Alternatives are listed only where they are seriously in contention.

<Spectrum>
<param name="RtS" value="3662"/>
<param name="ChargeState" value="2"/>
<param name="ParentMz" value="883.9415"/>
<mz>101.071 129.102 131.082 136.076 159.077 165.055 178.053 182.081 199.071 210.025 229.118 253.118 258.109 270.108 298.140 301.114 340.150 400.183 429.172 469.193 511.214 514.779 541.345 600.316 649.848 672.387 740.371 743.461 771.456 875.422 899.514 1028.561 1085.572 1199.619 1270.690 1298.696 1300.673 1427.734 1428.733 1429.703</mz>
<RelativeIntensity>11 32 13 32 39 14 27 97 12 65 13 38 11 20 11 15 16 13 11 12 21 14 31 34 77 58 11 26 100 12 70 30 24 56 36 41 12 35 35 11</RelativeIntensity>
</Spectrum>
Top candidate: IARTVMVQEGNVESAY (confidence 99%)
Chemical formula: C75H123N21O26S; Calculated mass: 1765.8669 Da; Precursor mass error: +0.9 ppm; Matched intensity: 81%; Cleavages seen: 11 of 15; Protein: Small ribosomal subunit protein bS21m (MRPS21, P82921); Position in protein: 8-23; Taxon: Homo sapiens; Neutral mass: 1765.868 Da; Residues whose order the peaks leave open: I1-V5
Assignments: imm(Q) at 101.071, internal SA-CO at 131.082, imm(Y) at 136.076, internal SA at 159.077, y1+ at 182.081, internal VE at 229.118, y2+ at 253.118, internal QE at 258.109, internal EGN at 301.114, y3+ at 340.150, internal EGNV at 400.183, internal QEGN at 429.172, y4+ at 469.193, b9++ at 514.779, b5+ at 541.345, b11++ at 600.316, b12++ at 649.848, b6+ at 672.387, a7+ at 743.461, b7+ at 771.456, p-NH3++ at 875.422, b8+ at 899.514, b9+ at 1028.561, b10+ at 1085.572, b11+ at 1199.619, a12+ at 1270.690, b12+ at 1298.696, b13+ at 1427.734, b13+ isotope at 1428.733

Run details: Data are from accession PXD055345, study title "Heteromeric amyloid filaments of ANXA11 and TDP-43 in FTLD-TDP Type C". Source species: Homo sapiens. Experimental condition: material: prefrontal cortex, sarkosyl-insoluble filament extract; clinical group: FTLD-TDP type C; extract: sarkosyl-insoluble, chymotrypsin digest; fraction: 3. Digestion protease: chymotrypsin. Spectra from Q Exactive Plus, fragmentation method HCD.